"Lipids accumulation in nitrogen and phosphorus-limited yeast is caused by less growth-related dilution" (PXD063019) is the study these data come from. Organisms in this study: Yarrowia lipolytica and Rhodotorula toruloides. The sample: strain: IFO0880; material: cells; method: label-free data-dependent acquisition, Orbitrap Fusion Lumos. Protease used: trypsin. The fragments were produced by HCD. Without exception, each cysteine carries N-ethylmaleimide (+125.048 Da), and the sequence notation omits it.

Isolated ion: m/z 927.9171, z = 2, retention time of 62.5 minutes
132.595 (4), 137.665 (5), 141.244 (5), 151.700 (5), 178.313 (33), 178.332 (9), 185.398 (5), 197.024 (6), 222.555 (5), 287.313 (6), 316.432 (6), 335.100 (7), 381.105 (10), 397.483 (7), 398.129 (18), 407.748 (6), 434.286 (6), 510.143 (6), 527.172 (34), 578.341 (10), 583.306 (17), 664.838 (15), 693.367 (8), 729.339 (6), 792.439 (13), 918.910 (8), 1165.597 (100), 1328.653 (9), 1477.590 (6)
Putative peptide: [Gln->pyro-Glu]-QNGDEYPFEVDQFRK
Certainty: fairly high
Molecular formula: C83H115N21O28; Matched intensity: 66%; Backbone bonds with an ion: 6 of 14; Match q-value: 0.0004; Order not shown by the fragments: Q1-D4, P7-E9, Q12-K15
Annotation:
| m/z | ion |
|---|---|
| 1165.597 | y9 |
| 527.172 | b5 |
| 398.129 | b4 |
| 583.306 | y9 2+ |
| 664.838 | y10 2+ |
| 792.439 | y6 |
| 578.341 | y4 |
| 381.105 | b4-NH3 |
| 1328.653 | y10 |
| 918.910 | p-H2O 2+ |
| 693.367 | y5 |
| 510.143 | b5-NH3 |